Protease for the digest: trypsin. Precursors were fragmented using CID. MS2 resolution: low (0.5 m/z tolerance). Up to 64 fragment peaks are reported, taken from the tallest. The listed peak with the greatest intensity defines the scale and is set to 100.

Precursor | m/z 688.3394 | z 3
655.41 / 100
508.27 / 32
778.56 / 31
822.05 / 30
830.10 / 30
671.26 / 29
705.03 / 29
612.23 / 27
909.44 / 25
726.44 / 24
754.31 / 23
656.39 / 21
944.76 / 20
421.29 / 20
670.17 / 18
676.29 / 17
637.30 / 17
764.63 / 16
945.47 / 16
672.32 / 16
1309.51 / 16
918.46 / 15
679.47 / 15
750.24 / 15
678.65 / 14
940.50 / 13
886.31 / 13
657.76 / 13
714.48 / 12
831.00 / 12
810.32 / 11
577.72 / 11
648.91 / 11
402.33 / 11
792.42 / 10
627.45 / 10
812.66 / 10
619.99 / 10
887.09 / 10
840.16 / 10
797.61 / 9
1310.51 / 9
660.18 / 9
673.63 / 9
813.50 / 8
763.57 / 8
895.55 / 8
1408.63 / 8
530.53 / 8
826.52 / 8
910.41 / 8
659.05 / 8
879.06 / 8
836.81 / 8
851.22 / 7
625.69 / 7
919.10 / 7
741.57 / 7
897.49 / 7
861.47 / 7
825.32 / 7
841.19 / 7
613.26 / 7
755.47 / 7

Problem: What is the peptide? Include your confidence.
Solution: IGDYYPTVVDDAVFSFVR [0.99]

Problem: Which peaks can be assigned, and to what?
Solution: 421.29 = y3 | 508.27 = y4 | 754.31 = y6 | 825.32 = y7 | 940.50 = y8 | 577.72 = y10++ | 627.45 = y11++ | 726.44 = y13++ | 612.23 = b5 | 810.32 = b7 | 909.44 = b8 | 619.99 = b11++ | 1309.51 = b12 | 1408.63 = b13 | 705.03 = b13++ | 778.56 = b14++ | 822.05 = b15++ | 895.55 = b16++ | 637.30 = y5-H2O | 792.42 = b7-H2O | 655.41 = y5 or b12++ | 613.26 = b5 isotope | 755.47 = y6 isotope | 910.41 = b8 isotope | 1310.51 = b12 isotope

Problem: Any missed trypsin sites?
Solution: Count: 0.

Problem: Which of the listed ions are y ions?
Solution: y3, y4, y6, y7, y8, y10, y11 and y13.

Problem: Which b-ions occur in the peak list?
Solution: b5, b7, b8, b11, b12, b13, b14, b15 and b16.